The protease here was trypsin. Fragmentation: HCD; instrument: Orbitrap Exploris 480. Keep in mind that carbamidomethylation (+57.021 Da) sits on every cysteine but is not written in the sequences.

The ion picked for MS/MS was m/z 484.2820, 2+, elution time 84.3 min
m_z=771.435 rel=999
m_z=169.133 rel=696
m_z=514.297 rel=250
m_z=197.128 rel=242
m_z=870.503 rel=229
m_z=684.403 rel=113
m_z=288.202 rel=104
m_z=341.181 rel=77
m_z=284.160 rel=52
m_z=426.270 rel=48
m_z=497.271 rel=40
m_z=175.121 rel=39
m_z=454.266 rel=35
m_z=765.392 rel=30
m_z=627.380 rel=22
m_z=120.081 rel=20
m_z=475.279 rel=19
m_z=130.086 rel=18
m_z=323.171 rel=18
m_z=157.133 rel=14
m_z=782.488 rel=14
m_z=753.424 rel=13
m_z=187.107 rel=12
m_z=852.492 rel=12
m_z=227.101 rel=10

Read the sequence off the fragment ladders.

A neutral mass of 966.549 Da follows from the precursor at m/z 484.2820 with charge 2+.

Take water plus a proton (19.018) as the start and read the y series from the C-terminus:
y1 175.121: +156.103 = R
y2 288.202: +113.081 = L/I
y4 514.297: +226.095 = a gap (could be E + P, in either order)
y5 627.380: +113.083 = L/I
y6 684.403: +57.023 = G
y7 771.435: +87.032 = S
y8 870.503: +99.068 = V
Remaining mass between the last y ion and MH+: 97.05 = P

The b-ion series, read from the N-terminus, with a start of 1.007 (one proton):
b2 197.128: +196.121 = a gap (could be P + V, in either order)
b3 284.160: +87.032 = S
b4 341.181: +57.021 = G
b5 454.266: +113.085 = L/I

These steps get as far as PVSGL[226.095]LR, leaving the gaps open. L = Leu or Ile.

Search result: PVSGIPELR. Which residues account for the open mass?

The gap of 226.095 is PE, calculated 226.095.
Its calculated mass is 966.550 Da, and the precursor gives 966.549.

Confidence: almost certain, 99%
Fragment matches: y1 (175.121); y2 (288.202); y4 (514.297); y5 (627.380); y6 (684.403); y7 (771.435); y8 (870.503); b2 (197.128); b3 (284.160); b4 (341.181); b5 (454.266); y4-NH3 (497.271); y7-H2O (753.424); y8-H2O (852.492); b4-H2O (323.171); a2 (169.133); a5 (426.270); parent-H2O++ (475.279); internal VS (187.107); internal PE (227.101)